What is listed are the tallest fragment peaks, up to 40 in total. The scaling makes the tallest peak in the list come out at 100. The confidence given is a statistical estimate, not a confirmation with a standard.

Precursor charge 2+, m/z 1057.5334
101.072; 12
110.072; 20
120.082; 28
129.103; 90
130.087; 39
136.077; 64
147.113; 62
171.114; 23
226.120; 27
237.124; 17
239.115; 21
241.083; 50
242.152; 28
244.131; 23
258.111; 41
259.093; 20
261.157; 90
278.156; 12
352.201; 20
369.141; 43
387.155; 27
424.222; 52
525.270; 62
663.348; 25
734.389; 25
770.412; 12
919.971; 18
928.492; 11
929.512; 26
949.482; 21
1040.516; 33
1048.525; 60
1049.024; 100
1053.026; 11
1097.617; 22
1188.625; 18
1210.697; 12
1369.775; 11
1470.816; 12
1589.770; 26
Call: EEQEETSAIRVGFITYNK [0.90]
Modified residues: none | Formula: C92H144N24O33 | Calculated monoisotopic mass: 2113.0328 Da | Mass error: +9.2 ppm | Explained intensity: 73% | Bond coverage: 8 of 17 | Protein: Protein transport protein Sec24D (SEC24D, O94855) | Location: 475-492 | Organism: Homo sapiens | Precursor neutral mass: 2113.052 Da | Order not shown by the fragments: E4-A8, R10-I14
Peak labels:
- 147.113: y1
- 261.157: y2
- 424.222: y3
- 525.270: y4
- 1097.617: y9
- 1210.697: y10
- 928.492: y16++
- 259.093: b2
- 387.155: b3
- 1589.770: b14
- 129.103: y1-H2O
- 130.087: y1-NH3
- 244.131: y2-NH3
- 919.971: y16-NH3++
- 241.083: b2-H2O
- 369.141: b3-H2O
- 1048.525: prec-H2O++
- 1049.024: prec-NH3++
- 258.111: internal-EQ
- 101.072: Imm-Q
- 120.082: Imm-F
- 136.077: Imm-Y

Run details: Derived from Homo sapiens. Sample conditions: method: Q Exactive, LC-MS/MS. Peptides were produced with trypsin as the protease. Tandem mass spectra were obtained by HCD.